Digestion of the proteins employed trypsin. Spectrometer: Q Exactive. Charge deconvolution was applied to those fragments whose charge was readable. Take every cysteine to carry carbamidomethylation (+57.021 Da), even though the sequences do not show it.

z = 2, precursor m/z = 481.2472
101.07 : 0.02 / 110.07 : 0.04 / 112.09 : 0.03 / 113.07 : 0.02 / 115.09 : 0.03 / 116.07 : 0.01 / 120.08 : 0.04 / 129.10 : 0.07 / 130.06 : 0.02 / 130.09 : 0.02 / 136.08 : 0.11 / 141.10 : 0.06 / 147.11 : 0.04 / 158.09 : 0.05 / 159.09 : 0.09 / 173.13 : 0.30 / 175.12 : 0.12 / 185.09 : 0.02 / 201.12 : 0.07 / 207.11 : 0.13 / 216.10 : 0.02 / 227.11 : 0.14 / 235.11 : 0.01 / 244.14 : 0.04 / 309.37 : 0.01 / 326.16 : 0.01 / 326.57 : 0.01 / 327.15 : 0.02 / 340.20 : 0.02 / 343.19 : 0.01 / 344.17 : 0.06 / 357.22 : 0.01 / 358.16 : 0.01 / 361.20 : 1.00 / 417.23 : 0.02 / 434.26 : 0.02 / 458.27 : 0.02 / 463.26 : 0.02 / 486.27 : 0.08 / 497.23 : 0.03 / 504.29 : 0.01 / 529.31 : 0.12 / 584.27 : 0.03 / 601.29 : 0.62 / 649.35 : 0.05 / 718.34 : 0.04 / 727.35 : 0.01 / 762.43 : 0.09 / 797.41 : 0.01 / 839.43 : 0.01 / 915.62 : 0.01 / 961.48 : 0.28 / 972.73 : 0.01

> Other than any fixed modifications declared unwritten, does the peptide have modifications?
No, nothing to report.

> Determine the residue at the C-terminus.
Arginine (R)

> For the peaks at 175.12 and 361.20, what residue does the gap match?
Gap: 186.08 | Match: tryptophan (W) | Residue mass: 186.08

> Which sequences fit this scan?
SRLEDWR - good

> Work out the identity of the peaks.
mz,ion
112.09,Imm-R-NH3
158.09,y1-NH3
159.09,Imm-W
175.12,y1
227.11,b2-NH3
244.14,b2
340.20,b3-NH3
343.19,y2-H2O
344.17,y2-NH3
357.22,b3
358.16,int(LED)
361.20,y2
458.27,a4
486.27,b4
584.27,b5-NH3
601.29,b5
961.48,prec

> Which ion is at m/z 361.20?
At m/z 361.20 the ion is y2, which denotes the last 2 residues (WR), charge 1+.

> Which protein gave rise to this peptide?
Phospho-2-dehydro-3-deoxyheptonate aldolase (DASC09_002700, A0AAV5QEU8, Saccharomycopsis crataegensis), residues 18 to 24.

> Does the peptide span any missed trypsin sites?
1, on the C-terminal side of R2.

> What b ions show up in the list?
b2, b3, b4 and b5.